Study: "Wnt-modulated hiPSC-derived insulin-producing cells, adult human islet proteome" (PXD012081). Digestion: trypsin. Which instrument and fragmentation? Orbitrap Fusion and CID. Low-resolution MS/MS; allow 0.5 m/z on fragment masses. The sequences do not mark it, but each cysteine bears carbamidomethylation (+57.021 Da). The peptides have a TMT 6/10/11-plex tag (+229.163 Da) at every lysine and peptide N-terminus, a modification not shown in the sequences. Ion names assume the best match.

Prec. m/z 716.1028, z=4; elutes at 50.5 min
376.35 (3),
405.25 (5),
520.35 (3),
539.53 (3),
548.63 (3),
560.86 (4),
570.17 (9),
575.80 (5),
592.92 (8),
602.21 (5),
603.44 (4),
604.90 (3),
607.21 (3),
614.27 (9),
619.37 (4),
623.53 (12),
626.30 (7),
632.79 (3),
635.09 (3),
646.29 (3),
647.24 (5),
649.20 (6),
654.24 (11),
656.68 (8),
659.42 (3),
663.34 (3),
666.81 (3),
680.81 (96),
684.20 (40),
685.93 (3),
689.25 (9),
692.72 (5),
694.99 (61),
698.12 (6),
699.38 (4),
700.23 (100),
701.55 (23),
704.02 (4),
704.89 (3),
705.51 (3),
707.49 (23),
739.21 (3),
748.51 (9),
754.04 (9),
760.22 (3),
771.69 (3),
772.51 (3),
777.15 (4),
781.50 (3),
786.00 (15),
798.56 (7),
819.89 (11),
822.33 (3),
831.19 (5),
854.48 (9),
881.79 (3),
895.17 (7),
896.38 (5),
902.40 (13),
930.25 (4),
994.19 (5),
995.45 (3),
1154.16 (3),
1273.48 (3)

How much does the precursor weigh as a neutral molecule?
2860.382 Da, i.e. (m/z − 1.00728) × 4.

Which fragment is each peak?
{"y3": 405.25, "y4": 520.35, "b11+++": 570.17, "y5-NH3": 602.21, "y5": 619.37, "b12+++": 623.53, "y10++": 646.29, "y14+++": 654.24, "b8++": 680.81, "b4": 700.23, "b15+++ or y6": 748.51, "y17+++": 754.04, "b10++": 786.00, "b17+++": 819.89, "b11++": 854.48, "b6": 902.40}

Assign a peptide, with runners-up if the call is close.
EM(ox)PPSDKTPLHCVM(ox)EVDTER [almost certain]

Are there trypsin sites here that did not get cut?
The missed-cleavage count is 1, with no cut after K7.

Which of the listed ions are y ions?
y3, y4, y5, y10, y14 and y17.